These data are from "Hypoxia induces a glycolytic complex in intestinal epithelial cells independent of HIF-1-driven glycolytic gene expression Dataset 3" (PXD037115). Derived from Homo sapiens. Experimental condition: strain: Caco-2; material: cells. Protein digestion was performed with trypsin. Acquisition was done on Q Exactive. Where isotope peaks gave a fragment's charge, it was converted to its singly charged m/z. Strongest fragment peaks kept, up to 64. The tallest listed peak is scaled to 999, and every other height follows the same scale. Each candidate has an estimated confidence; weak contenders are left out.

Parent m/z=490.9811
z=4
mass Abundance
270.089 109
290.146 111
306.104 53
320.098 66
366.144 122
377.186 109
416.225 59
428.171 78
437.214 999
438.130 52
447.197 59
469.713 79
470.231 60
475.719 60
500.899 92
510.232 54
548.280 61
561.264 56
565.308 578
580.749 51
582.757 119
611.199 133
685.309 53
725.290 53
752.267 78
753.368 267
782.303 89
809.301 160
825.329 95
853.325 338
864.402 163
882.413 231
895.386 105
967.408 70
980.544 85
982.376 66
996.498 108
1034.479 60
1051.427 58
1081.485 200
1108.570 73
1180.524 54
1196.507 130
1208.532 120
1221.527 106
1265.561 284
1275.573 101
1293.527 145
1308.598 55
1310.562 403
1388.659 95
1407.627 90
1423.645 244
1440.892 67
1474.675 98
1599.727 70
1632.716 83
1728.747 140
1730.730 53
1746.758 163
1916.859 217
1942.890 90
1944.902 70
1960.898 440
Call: TLNDELEIIEGMKFDR with a calcium ion in place of two protons (+37.947 Da) (unlocalised)
How sure: 0.90
Species: Homo sapiens
Assigned peaks:
290.146,y2
377.186,y6++
437.214,y3
548.280,y4-NH3
565.308,y4
611.199,b5
753.368,y6
825.329,a7
853.325,b7
864.402,y7-H2O
882.413,y7
1108.570,y9
1208.532,b10
1265.561,b11
1632.716,y13
1728.747,y14-H2O
1746.758,y14
1960.898,parent